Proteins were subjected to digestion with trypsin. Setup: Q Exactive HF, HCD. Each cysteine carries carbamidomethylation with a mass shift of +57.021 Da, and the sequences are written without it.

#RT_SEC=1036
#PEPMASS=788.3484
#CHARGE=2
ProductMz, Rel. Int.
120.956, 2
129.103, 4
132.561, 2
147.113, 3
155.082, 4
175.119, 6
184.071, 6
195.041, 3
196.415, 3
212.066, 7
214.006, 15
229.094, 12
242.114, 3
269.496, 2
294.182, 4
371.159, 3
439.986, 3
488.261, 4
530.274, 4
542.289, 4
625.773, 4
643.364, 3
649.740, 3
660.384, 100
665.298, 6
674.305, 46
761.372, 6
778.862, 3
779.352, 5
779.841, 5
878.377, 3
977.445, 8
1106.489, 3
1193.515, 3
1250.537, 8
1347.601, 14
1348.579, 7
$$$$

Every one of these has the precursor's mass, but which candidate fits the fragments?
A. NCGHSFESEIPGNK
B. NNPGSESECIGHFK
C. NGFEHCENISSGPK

Best fit: B
Series b and y, matched ions: 1 for A, 12 for B and 1 for C.

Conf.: secure
What each peak is: {"y1 +K": 147.113, "y2 +F": 294.182, "y4 +GH": 488.261, "y6 +CI": 761.372, "y8 +SE": 977.445, "y9 +E": 1106.489, "y10 +S": 1193.515, "y11 +G": 1250.537, "y11++": 625.773, "y12 +P": 1347.601, "y12++": 674.305, "b2 +NN": 229.094, "y1-H2O": 129.103, "y12-H2O++": 665.298, "b2-NH3": 212.066, "precursor-H2O++": 779.352, "precursor-NH3++": 779.841, "int(PG)": 155.082, "int(PGS)": 242.114}